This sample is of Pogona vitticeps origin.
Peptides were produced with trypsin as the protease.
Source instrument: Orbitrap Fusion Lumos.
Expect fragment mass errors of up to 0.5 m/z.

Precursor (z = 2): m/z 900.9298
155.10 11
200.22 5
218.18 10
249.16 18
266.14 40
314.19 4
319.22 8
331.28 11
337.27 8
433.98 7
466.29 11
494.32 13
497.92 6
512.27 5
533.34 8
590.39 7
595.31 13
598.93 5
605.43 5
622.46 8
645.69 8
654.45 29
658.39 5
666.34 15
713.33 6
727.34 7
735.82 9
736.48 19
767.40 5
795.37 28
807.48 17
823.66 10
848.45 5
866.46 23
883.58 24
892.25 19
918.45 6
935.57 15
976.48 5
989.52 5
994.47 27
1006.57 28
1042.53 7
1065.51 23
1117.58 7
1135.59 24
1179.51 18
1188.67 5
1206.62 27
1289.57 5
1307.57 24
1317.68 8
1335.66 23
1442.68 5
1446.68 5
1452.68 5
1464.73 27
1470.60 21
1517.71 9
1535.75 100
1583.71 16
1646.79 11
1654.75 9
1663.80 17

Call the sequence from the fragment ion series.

The precursor is at m/z 900.9298, its charge is 2+, and its neutral mass is 1799.845 Da.

y ladder from the C-terminus, baseline water + proton = 19.018:
y2 218.18: +199.16 = perhaps A + K/Q (order unknown)
y3 331.28: +113.10 = L/I
y4 494.32: +163.04 = Y
y5 622.46: +128.14 = K/Q
y6 736.48: +114.02 = N
y7 807.48: +71.00 = A
y8 935.57: +128.09 = K/Q
y9 1006.57: +71.00 = A
y10 1135.59: +129.02 = E
y11 1206.62: +71.03 = A
y12 1335.66: +129.04 = E
y13 1464.73: +129.07 = E
y14 1535.75: +71.02 = A
y15 1663.80: +128.05 = K/Q
MH+ minus the last y ion: 137.05 = H

b fragments, read from the N-terminus, starting with one proton (1.007):
b2 266.14: +265.13 = perhaps H + K/Q (order unknown)
b3 337.27: +71.13 = A
b4 466.29: +129.02 = E
b5 595.31: +129.02 = E
b6 666.34: +71.03 = A
b7 795.37: +129.03 = E
b8 866.46: +71.09 = A
b9 994.47: +128.01 = K/Q
b10 1065.51: +71.04 = A
b11 1179.51: +114.00 = N
b12 1307.57: +128.06 = K/Q
b13 1470.60: +163.03 = Y
b14 1583.71: +113.11 = L/I
b15 1654.75: +71.04 = A
Spacing between the final b ion and MH+ minus water: 128.09 = K/Q

Match: HQAEEAEAQANQYLAK, calculated mass 1799.844 Da. The masses do not tell L from I or K from Q, so that choice is not read from the ladders.

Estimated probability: 0.99
Ions assigned:
200.22	y2-H2O
218.18	y2
249.16	b2-NH3
266.14	b2
314.19	y3-NH3
319.22	b3-H2O
331.28	y3
337.27	b3
466.29	b4
494.32	y4
497.92	b9(2+)
533.34	b10(2+)
590.39	b11(2+)
595.31	b5
605.43	y5-NH3
622.46	y5
654.45	b12(2+)
666.34	b6
735.82	b13(2+)
736.48	y6
767.40	a7
795.37	b7
807.48	y7
823.66	y15-H2O(2+)
848.45	b8-H2O
866.46	b8
892.25	prec-H2O(2+)
918.45	y8-NH3
935.57	y8
976.48	b9-H2O
989.52	y9-NH3
994.47	b9
1006.57	y9
1065.51	b10
1117.58	y10-H2O
1135.59	y10
1179.51	b11
1188.67	y11-H2O
1206.62	y11
1289.57	b12-H2O
1307.57	b12
1317.68	y12-H2O
1335.66	y12
1442.68	a13
1446.68	y13-H2O
1452.68	b13-H2O
1464.73	y13
1470.60	b13
1517.71	y14-H2O
1535.75	y14
1583.71	b14
1646.79	y15-NH3
1654.75	b15
1663.80	y15